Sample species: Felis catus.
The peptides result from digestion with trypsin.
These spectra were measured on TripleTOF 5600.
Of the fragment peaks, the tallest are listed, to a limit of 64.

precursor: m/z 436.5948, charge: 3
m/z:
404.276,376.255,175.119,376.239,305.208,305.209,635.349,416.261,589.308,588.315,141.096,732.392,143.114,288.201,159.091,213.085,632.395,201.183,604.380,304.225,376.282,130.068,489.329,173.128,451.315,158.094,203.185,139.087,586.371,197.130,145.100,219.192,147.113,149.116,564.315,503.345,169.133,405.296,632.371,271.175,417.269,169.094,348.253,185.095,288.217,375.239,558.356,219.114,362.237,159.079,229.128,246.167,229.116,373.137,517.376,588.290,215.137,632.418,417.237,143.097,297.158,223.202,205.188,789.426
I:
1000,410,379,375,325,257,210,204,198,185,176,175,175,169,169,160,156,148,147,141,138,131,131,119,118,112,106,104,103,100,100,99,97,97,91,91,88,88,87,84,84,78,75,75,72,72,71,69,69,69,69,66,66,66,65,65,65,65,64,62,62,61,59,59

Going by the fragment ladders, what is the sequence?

Neutral precursor mass: 1306.763 Da, from m/z 436.5948 at charge 3+.

For the y series, read from the C-terminus and start from water plus a proton (19.018):
y1 175.119: +156.101 = R
y2 288.201: +113.082 = L/I
y4 564.315: +276.114 = possibly E + F (order not shown)
y5 635.349: +71.034 = A
y6 732.392: +97.043 = P
MH+ exceeds the last y ion by 575.38, corresponding to a gap that this step does not resolve

b series, N-terminal residue first, counted from a proton (1.007):
b1 376.255: +375.248 = A with the terminal +304.21
b2 489.329: +113.074 = L/I

Between the cleavages of b 489.329 and y 732.392, by the precursor mass: 87.06 = S

These steps get as far as [+304.2054]-ALSPA[276.114]LR, leaving the gaps open. L = Leu or Ile.

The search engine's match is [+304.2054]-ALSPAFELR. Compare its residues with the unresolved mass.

276.114 = FE (calculated 276.111)
The whole peptide comes to 1306.755 Da, against 1306.763 measured.

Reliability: 90%
What each peak is: [(175.12, "y1"), (288.20, "y2"), (564.32, "y4"), (635.35, "y5"), (732.39, "y6"), (376.26, "b1"), (489.33, "b2"), (158.09, "y1-17"), (271.18, "y2-17"), (558.36, "b3-18"), (348.25, "a1")]